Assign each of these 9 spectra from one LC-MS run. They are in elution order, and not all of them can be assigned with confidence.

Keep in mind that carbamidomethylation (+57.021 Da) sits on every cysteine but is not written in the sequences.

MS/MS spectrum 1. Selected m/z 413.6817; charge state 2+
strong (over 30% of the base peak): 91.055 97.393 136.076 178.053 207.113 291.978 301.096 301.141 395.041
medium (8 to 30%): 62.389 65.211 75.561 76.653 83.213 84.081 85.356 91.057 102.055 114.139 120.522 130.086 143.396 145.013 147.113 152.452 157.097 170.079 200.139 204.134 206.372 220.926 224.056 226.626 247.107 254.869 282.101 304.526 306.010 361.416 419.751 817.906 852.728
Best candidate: unknown

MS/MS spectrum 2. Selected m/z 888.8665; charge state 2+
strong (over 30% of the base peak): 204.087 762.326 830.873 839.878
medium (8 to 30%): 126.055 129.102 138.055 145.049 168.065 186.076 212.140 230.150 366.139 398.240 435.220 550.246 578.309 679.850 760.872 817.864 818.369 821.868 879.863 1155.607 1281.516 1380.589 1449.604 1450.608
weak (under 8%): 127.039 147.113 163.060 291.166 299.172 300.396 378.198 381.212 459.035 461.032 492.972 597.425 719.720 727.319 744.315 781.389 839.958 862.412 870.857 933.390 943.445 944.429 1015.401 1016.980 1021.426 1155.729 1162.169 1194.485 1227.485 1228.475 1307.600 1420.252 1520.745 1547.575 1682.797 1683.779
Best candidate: not identified

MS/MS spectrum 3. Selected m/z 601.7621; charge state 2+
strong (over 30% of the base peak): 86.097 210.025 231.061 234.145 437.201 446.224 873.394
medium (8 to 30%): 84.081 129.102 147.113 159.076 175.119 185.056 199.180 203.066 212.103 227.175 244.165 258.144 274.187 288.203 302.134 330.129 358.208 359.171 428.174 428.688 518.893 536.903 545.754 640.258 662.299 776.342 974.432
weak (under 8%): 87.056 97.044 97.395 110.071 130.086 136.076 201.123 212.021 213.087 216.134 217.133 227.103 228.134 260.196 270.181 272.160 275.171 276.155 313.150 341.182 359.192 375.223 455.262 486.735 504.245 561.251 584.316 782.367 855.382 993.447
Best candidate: DDVPNTDPDSK [high]
Calculated mass: 1201.5099 Da
Bond coverage: 8 of 10
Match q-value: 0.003
Species: Porites lobata
Assignments: 873.39 y8, 437.20 y8^2, 446.22 y4, 231.06 b2, 234.15 y2, 428.17 internal-PNTD, 129.10 y1-18, 147.11 y1, 212.10 internal-PN, 640.26 internal-PNTDPD, 776.34 y7, 203.07 a2, 662.30 y6, 302.13 a3, 330.13 b3, 84.08 imm K-17, 428.69 y8-17^2, 213.09 internal-DP, 216.13 y2-18, 130.09 y1-17, 486.74 y9^2, 561.25 y5, 855.38 y8-18, 313.15 internal-PNT, 87.06 imm N

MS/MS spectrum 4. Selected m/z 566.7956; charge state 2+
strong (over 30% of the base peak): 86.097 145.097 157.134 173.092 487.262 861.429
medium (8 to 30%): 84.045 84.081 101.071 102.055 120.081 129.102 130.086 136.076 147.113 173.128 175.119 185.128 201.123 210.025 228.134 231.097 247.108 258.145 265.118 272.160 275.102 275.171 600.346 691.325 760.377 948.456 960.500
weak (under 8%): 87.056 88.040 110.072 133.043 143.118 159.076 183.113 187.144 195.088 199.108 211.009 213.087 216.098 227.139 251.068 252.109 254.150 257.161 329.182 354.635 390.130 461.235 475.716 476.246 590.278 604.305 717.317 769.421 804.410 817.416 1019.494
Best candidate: IASTCIPSQR [fairly high]
Calculated mass: 1131.5706 Da
Bond coverage: 7 of 9
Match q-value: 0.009
Species: Porites lobata
Assignments: 86.10 imm L/I, 487.26 y4, 861.43 y7, 157.13 a2, 185.13 b2, 948.46 y8, 760.38 y6, 600.35 y5, 175.12 y1, 272.16 b3, 84.05 imm Q-17, 101.07 imm Q, 133.04 imm C(cam), 1019.49 y9, 254.15 b3-18

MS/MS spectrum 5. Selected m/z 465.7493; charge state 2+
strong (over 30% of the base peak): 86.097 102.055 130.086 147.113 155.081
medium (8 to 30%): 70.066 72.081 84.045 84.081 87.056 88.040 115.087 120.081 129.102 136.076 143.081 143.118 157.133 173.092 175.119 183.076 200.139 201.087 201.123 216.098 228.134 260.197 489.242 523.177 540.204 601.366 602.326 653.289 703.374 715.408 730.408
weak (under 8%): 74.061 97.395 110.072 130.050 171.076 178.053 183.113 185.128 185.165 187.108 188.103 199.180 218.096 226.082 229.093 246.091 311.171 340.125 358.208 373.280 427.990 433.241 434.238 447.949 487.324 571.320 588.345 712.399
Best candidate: EAENNLLK [high]
Calculated mass: 929.4818 Da
Bond coverage: 6 of 7
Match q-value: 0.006
Species: Porites lobata
Assignments: 86.10 imm L/I, 147.11 y1, 130.09 y1-17, 102.06 a1, 200.14 internal-NL-28, 129.10 y1-18, 260.20 y2, 183.08 b2-18, 84.05 imm E-18, 84.08 imm K-17, 173.09 a2, 601.37 y5, 201.09 b2, 228.13 internal-NL, 730.41 y6, 87.06 imm N, 540.20 b5-18, 653.29 b6-18, 487.32 y4, 712.40 y6-18, 373.28 y3, 229.09 internal-NN

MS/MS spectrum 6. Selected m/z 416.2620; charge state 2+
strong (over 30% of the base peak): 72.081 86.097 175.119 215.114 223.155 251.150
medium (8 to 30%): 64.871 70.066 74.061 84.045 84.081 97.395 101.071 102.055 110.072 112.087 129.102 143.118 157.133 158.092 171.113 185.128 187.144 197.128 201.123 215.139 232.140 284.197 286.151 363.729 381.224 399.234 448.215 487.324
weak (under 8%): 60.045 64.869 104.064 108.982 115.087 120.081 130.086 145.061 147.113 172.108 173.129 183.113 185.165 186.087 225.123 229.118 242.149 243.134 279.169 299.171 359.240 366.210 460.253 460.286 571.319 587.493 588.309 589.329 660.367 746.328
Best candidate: not identified

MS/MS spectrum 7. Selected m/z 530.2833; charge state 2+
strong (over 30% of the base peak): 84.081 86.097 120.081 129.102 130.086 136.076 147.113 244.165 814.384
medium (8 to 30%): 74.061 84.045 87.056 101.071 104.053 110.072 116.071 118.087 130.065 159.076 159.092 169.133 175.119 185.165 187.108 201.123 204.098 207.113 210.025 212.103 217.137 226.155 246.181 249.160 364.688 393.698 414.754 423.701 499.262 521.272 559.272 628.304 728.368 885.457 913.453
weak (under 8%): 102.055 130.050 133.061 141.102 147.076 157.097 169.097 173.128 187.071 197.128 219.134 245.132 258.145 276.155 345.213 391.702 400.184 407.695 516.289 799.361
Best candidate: LNRDEWVK [low]
Assignments: 86.10 imm L/I, 147.11 y1, 129.10 y1-18, 130.09 y1-17, 84.08 imm K-17, 814.38 b6, 913.45 b7, 628.30 b5, 246.18 y2, 885.46 a7, 521.27 precursor-18^2, 159.09 imm W, 84.05 imm E-18, 499.26 b4, 87.06 imm N, 102.06 imm E, 407.70 b6^2

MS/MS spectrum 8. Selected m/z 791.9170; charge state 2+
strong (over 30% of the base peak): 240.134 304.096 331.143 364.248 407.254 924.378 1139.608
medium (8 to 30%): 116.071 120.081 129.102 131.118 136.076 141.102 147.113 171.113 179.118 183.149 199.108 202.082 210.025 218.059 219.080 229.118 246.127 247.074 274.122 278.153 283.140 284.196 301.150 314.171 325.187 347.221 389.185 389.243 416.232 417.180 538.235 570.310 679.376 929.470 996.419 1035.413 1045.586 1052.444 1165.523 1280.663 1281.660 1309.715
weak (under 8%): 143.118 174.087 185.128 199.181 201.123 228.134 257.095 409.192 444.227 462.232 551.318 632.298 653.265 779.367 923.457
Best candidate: LCGLPINTYFSAVK [medium]
Assignments: 331.14 b3, 1139.61 y10, 274.12 b2, 416.23 a4, 1309.72 y12, 136.08 imm Y, 120.08 imm F, 325.19 internal-PIN, 147.11 y1, 570.31 y10^2, 246.13 a2, 129.10 y1-18, 929.47 y8, 551.32 y5, 444.23 b4

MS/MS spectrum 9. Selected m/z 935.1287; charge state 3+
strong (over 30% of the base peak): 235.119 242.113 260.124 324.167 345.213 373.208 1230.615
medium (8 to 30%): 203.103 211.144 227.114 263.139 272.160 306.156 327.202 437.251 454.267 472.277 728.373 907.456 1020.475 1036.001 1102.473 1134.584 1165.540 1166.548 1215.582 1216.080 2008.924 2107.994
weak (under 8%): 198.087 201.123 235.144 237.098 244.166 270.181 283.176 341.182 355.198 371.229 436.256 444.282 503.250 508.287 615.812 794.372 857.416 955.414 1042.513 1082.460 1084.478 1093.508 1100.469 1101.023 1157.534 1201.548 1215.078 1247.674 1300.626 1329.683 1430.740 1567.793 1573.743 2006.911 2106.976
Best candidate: no peptide assigned

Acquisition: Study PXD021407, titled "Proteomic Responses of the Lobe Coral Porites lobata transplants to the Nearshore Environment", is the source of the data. Sample: Porites lobata. Reciprocal transplant experiment with lobe coral colonies from a polluted nearshore site and a less polluted offshore site, testing whether the populations are locally adapted. Fragments of three colonies per population were back- or cross-transplanted for 30 days (4 origin-by-site treatments) and the coral host proteome was compared. Experimental condition: material: coral fragment; extract: host S9 post-mitochondrial protein fraction, tryptic digest. The protease used was trypsin. The measurements used Q Exactive as the mass spectrometer and HCD for fragmentation.